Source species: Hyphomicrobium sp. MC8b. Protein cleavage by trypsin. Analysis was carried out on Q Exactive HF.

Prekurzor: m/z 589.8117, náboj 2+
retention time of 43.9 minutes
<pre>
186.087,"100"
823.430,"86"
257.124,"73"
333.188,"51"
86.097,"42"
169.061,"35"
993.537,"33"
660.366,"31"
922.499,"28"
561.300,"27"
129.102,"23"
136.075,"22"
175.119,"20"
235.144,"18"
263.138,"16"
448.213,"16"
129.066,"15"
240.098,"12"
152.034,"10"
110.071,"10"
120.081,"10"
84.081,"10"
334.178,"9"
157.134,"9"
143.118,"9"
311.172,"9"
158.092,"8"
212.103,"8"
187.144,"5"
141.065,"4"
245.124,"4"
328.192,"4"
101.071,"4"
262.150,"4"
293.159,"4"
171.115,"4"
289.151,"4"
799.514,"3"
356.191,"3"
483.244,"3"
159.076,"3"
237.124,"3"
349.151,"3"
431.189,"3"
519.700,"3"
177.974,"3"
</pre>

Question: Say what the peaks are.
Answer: y1 175.12, y2 262.15, y3 333.19, y4 448.21, y5 561.30, y6 660.37, y7 823.43, y8 922.50, y9 993.54, b2 186.09, b3 257.12, b4 356.19, y2-NH3 245.12, y4-NH3 431.19, b2-NH3 169.06, b3-NH3 240.10, a2 158.09, int AS-H2O 141.07, int AS 159.08, int VY-CO 235.14, int VY 263.14, int AVY 334.18, imm L/I 86.10, imm Q 101.07, imm Y 136.08

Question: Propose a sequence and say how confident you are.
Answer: GQAVYVLDASR
Conf.: secure